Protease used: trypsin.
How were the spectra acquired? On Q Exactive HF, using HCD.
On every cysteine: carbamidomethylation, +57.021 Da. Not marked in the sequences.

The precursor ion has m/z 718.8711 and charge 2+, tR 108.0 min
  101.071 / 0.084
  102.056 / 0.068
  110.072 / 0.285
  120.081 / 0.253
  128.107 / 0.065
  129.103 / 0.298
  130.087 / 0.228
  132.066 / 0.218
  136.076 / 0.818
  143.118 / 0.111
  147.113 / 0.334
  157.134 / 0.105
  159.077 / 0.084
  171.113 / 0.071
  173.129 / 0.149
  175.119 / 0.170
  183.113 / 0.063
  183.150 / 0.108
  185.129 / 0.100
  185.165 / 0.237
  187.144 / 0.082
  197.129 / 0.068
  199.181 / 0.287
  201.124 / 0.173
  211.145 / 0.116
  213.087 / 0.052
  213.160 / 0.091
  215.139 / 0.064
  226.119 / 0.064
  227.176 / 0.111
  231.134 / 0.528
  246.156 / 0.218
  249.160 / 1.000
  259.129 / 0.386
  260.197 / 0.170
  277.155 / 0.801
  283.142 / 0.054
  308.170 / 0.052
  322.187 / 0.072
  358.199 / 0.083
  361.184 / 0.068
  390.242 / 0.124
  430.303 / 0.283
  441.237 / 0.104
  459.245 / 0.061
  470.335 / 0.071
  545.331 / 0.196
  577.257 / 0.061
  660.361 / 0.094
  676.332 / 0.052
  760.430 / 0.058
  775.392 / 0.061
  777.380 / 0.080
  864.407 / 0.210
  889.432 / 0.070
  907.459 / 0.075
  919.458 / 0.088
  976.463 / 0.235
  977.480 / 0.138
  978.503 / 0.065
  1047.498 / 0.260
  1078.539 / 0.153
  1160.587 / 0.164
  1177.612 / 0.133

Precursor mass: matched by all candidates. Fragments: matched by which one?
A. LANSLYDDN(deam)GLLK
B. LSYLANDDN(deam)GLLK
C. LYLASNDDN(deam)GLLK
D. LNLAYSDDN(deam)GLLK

The answer is C. The counts of b and y ions that match are 8 for A, 9 for B, 13 for C and 7 for D.

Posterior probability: 0.99
Labelled peaks:
| m/z | ion |
|---|---|
| 249.160 | a2 |
| 136.076 | imm Y |
| 277.155 | b2 |
| 147.113 | y1 |
| 129.103 | y1-H2O |
| 199.181 | int LL-CO |
| 430.303 | y4 |
| 1047.498 | y10 |
| 976.463 | y9 |
| 130.087 | y1-NH3 |
| 545.331 | y5 |
| 260.197 | y2 |
| 1160.587 | y11 |
| 390.242 | b3 |
| 143.118 | int GL-CO |
| 227.176 | int LL |
| 157.134 | int LA-CO |
| 185.129 | int LA |
| 660.361 | y6 |
| 159.077 | int AS |
| 777.380 | b7 |
| 171.113 | int GL |
| 889.432 | y8 |
| 775.392 | y7 |